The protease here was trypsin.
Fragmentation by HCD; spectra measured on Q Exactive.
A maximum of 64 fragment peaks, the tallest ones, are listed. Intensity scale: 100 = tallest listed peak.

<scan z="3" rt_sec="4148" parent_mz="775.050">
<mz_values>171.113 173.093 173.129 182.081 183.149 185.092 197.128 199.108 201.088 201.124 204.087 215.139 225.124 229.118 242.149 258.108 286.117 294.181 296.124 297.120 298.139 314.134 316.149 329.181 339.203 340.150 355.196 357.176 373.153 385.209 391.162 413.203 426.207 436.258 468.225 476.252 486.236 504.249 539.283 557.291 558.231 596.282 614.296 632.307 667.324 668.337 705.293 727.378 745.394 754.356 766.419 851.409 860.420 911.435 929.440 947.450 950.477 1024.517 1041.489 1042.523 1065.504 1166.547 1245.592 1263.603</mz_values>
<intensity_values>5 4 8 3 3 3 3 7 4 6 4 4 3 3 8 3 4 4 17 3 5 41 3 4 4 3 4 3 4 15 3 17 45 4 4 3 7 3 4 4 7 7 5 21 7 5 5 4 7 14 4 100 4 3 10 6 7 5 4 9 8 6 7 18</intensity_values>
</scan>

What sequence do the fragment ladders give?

The precursor has m/z 775.050 and charge 3+, which gives a neutral mass of 2322.128 Da.

Reading the y ions from the C-terminus, with water plus a proton (19.018) as the start:
y2 294.181: +275.163 = possibly F + K (order not shown)
y4 436.258: +142.077 = a gap consistent with A + A
y5 596.282: +160.024 = C(+57.02)
y6 667.324: +71.042 = A
y7 754.356: +87.032 = S
y8 851.409: +97.053 = P
y9 950.477: +99.068 = V
y10 1065.504: +115.027 = D
y11 1166.547: +101.043 = T
y12 1263.603: +97.056 = P
Mass difference, last y ion to MH+: 1059.53 = a stretch that the mass alone does not identify

Reading from the N-terminal end, the b series starts at a proton (1.007):
b2 173.093: +172.086 = possibly A + T (order not shown)
b4 391.162: +218.069 = possibly A + M(+15.99), or M + S (order not shown)
b5 504.249: +113.087 = L/I
b6 632.307: +128.058 = Q
b7 745.394: +113.087 = L/I
b8 860.420: +115.026 = D
b9 947.450: +87.030 = S

Across the two ladders, b 947.450 to the complement of y 1263.603: 113.09 = L/I

What the steps support is (172.086 Da)(218.069 Da)LQLDSLPTDVPSAC(cam)(142.077 Da)(275.163 Da); they leave the rest open. Each L may be isoleucine.

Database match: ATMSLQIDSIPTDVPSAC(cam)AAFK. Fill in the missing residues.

172.086: AT, 172.085 by calculation
218.069: MS, 218.073 by calculation
142.077: AA, 142.074 by calculation
275.163: FK, 275.163 by calculation
Its calculated mass is 2322.124 Da, and the precursor gives 2322.128.

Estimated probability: 99%
Assignments: y8 = 851.409; y8 2+ = 426.207; PTD internal = 314.134; b6 = 632.307; y12 = 1263.603; DSIP internal = 413.203; PTD-H2O internal = 296.124; y7 = 754.356; b9-H2O = 929.440; b10-H2O = 1042.523; SL-CO internal = 173.129; y10 = 1065.504; LQ internal = 242.149; b5-H2O = 486.236; y5 = 596.282; b7 = 745.394; PSAC(cam)AA internal = 558.231; y12-H2O = 1245.592; y6 = 667.324; y9 = 950.477; PT internal = 199.108; b9 = 947.450; SL internal = 201.124; y11 = 1166.547; PT-CO internal = 171.113; b6-H2O = 614.296; IDS-H2O internal = 298.139; b7-H2O = 727.378; b8 = 860.420; b4-H2O = 373.153; b2 = 173.093; y4 = 436.258; SLQ internal = 329.181; y2 = 294.181; VPSA internal = 355.196; ID internal = 229.118; PS internal = 185.092; QID internal = 357.176; b4 = 391.162; b5 = 504.249; VP internal = 197.128; a5 = 476.252; IDS internal = 316.149